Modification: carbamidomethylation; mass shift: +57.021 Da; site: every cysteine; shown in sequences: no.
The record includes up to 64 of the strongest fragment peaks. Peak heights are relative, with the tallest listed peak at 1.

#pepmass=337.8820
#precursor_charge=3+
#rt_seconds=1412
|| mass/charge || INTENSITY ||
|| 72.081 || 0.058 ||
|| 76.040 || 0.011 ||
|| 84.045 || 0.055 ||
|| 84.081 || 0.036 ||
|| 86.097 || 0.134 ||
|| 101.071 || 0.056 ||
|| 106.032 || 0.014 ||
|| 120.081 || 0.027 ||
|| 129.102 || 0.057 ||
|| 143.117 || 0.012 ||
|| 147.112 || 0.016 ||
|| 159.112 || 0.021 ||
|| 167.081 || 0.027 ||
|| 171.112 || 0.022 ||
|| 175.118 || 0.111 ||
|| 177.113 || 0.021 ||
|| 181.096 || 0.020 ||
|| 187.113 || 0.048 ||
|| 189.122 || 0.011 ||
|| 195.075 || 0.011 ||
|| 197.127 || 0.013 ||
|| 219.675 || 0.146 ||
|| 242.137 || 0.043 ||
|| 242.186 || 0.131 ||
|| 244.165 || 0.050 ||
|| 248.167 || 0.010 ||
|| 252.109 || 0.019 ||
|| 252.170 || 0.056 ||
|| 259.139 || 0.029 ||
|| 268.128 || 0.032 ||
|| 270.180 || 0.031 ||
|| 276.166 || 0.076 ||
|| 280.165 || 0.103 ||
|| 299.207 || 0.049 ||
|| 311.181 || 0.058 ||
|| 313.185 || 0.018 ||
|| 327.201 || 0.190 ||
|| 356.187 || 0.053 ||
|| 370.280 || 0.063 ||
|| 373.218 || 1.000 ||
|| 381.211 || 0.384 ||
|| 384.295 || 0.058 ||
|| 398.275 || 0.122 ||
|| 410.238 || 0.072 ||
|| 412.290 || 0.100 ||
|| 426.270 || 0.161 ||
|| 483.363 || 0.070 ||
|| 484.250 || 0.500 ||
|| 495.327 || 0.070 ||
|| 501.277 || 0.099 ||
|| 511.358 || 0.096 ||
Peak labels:
- 175.118: y1
- 276.166: y2
- 373.218: y3
- 187.113: y3++
- 501.277: y4
- 242.186: b2
- 299.207: b3
- 412.290: b4
- 511.358: b5
- 259.139: y2-NH3
- 484.250: y4-NH3
- 242.137: y4-H2O++
- 384.295: a4
- 483.363: a5
- 143.117: int. GL-CO
- 171.112: int. GL
- 270.180: int. GLV
- 398.275: int. KGLV
- 72.081: imm V
- 84.045: imm Q-NH3
- 84.081: imm K-NH3
- 86.097: imm L/I
- 101.071: imm Q
Peptide candidates: {"IKGLVQPTR": 0.99}
PTMs: none
Calculated mass: 1010.6237 Da
Mass error: +0.5 ppm
Backbone bonds with an ion: 7 of 8
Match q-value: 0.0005
Protein's organism: Schistosoma japonicum

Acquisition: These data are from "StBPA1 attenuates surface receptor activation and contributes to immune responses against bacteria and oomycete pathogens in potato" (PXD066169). The sample analysed here came from Solanum tuberosum. Experimental condition: material: recombinant protein (GST-StBPA) in vitro kinase reaction; treatment: MBP-StBAK1 kinase domain. Digestion was done with trypsin. What were the spectra measured on? Q Exactive.